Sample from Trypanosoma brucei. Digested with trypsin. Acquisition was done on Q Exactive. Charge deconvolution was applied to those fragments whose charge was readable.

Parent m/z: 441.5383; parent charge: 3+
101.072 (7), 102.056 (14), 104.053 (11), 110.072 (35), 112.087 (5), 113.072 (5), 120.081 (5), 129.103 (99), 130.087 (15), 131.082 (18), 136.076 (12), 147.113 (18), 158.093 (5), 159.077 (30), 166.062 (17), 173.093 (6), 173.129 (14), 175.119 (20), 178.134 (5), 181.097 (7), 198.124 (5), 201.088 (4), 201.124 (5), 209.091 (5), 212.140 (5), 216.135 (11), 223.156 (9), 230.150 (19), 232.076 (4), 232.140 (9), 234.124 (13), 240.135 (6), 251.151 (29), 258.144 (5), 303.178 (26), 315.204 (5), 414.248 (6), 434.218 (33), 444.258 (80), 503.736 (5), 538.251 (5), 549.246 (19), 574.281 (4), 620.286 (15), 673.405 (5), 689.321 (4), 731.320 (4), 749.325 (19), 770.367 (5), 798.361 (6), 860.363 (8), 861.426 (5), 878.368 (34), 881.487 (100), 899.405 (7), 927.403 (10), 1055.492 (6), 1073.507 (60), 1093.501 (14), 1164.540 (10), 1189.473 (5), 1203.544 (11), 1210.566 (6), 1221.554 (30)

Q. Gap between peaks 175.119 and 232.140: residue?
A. A gap of 57.021 fits glycine (G), residue mass 57.021.

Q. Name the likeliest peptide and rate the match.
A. TGASKEEAN(deam)MAGR, 0.99

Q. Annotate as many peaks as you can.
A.
878.368	y8
434.218	y4
1221.554	y12
159.077	b2
303.178	y3
175.119	y1
749.325	y7
549.246	y5
131.082	a2
620.286	y6
1093.501	y10
102.056	immonium E
104.053	immonium M
1203.544	y12-H2O
1164.540	y11
232.140	y2
860.363	y8-H2O
538.251	y10-H2O²⁺
158.093	y1-NH3
112.087	immonium R-NH3
503.736	y9²⁺
574.281	b6
731.320	y7-H2O

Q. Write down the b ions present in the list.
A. b2 and b6.

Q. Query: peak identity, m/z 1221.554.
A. The peak at m/z 1221.554 belongs to y12, i.e. the last 12 residues (GASKEEANMAGR), charge 1+.

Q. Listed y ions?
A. y1, y2, y3, y4, y5, y6, y7, y8, y9, y10, y11 and y12.